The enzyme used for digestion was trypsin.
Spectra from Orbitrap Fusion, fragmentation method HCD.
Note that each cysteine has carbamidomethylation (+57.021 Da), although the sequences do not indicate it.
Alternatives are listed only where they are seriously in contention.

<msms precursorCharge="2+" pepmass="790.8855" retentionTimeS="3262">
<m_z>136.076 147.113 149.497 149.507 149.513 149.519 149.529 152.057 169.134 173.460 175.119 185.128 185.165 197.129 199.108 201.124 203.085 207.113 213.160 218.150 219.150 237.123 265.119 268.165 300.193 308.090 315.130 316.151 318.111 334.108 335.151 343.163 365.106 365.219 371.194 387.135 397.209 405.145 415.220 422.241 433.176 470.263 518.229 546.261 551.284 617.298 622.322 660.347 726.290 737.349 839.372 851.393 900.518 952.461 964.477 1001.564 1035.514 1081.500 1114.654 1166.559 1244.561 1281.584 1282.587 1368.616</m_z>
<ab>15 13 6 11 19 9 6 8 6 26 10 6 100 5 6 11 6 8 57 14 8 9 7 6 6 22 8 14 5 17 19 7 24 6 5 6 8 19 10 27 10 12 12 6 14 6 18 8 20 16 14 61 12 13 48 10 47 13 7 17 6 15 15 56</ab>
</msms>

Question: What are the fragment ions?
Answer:
| m/z | ion |
|---|---|
| 147.113 | y1 |
| 185.165 | a2 |
| 201.124 | y2-NH3 |
| 203.085 | internal-MA |
| 213.160 | b2 |
| 218.150 | y2 |
| 300.193 | b3 |
| 365.219 | y3 |
| 422.241 | y4 |
| 551.284 | y5 |
| 622.322 | y6 |
| 737.349 | y7 |
| 851.393 | y8 |
| 1281.584 | y12 |
| 1282.587 | y12 iso1 |
| 1368.616 | y13 |

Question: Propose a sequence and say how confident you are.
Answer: {"VLSEMAVNDAEGFAK": "confident, 98%"}

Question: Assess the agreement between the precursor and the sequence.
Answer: The theoretical value, m/z 790.8849, yields a relative error of +0.8 ppm.